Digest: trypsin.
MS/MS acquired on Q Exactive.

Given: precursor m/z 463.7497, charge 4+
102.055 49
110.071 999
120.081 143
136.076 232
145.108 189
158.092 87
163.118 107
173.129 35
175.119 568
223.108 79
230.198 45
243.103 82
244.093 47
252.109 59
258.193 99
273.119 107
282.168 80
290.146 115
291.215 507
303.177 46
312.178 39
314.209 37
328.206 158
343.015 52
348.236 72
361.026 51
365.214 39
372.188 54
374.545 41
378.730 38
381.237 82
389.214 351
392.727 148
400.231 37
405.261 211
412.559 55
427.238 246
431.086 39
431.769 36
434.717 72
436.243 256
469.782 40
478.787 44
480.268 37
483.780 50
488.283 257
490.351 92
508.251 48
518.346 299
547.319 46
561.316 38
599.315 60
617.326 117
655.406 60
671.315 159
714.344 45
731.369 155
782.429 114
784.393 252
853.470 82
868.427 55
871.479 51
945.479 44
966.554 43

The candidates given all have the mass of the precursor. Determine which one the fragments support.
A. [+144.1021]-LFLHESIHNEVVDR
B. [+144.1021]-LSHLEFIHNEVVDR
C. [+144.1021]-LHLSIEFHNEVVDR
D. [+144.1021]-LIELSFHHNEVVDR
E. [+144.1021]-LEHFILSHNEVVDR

Selected: A, [+144.1021]-LFLHESIHNEVVDR. Number of matched b and y ions: 19 for A, 14 for B, 13 for C, 12 for D and 13 for E.

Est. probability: 99%
Peak identities: immonium H (110.071), y1 (175.119), y3 (389.214), b3 (518.346), y4 (488.283), b6(2+) (436.243), b6-18(2+) (427.238), b2 (405.261), whole tag (145.108), b4(2+) (328.206), y6 (731.369), b5(2+) (392.727), immonium F (120.081), y5 (617.326), y2 (290.146), y2-17 (273.119), b1 (258.193), a3 (490.351), y1-17 (158.092), b6-18 (853.470), y7(2+) (434.717), b4 (655.406), y5-18 (599.315), int HN (252.109), y7 (868.427), b9(3+) (412.559), y3-17 (372.188), b6 (871.479), b7-18(2+) (483.780), immonium E (102.055), int NE (244.093), a1 (230.198), y6-17 (714.344), b7-18 (966.554), b8(3+) (374.545), b8(2+) (561.316)